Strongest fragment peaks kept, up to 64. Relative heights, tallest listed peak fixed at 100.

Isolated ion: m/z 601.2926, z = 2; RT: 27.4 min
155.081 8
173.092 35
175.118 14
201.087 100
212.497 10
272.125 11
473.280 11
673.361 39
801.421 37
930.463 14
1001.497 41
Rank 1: AEAEQAENLAR
ID confidence: 99%
Close rivals: nothing close
Formula: C48H80N16O20; Mass error: -2.4 ppm; Backbone bonds with an ion: 6 of 10; Stretches of unproven order: A1-E2, A6-E7, N8-A10
What each peak is:
173.092 → a2
175.118 → y1
201.087 → b2
272.125 → b3
473.280 → y4
673.361 → y6
801.421 → y7
930.463 → y8
1001.497 → y9

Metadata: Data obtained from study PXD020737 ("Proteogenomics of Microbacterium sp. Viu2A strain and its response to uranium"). The sample under study is from Microbacterium sp. Sample conditions: strain: Viu2A. Proteins were cut into peptides with trypsin. For these measurements the instrument was Q Exactive HF.